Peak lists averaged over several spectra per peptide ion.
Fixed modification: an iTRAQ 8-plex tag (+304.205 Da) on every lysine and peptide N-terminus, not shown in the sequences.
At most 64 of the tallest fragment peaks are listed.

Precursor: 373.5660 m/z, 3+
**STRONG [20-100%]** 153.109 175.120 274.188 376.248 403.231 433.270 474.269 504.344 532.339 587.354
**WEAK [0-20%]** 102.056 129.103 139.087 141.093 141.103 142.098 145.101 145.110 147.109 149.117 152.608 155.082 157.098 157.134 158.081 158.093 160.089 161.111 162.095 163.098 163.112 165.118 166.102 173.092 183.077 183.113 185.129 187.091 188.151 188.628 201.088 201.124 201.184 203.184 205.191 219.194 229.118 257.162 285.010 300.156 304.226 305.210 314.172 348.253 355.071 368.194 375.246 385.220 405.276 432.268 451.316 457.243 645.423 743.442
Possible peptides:
1. AGVLAEVR [99%]
Formula: C42[13C]7H87N14[15N]O14 | Theoretical neutral mass: 1117.6762 Da | Intensity explained: 73% | Organism: Escherichia coli | Residues whose order the peaks leave open: none
Peak identities:
175.120: y1
274.188: y2
403.231: y3
474.269: y4
587.354: y5
743.442: y7
376.248: b1
433.270: b2
532.339: b3
645.423: b4
158.093: y1-NH3
257.162: y2-NH3
385.220: y3-H2O
457.243: y4-NH3
348.253: a1
405.276: a2
504.344: a3
129.103: internal-GV-CO
157.098: internal-GV
157.134: internal-LA-CO
173.092: internal-AE-CO
183.077: internal-AE-H2O
185.129: internal-LA
201.088: internal-AE
201.124: internal-EV-CO
229.118: internal-EV
300.156: internal-AEV
314.172: internal-LAE
102.056: Imm-E
305.210: tag ion

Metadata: Species: Escherichia coli. Fragmentation = HCD.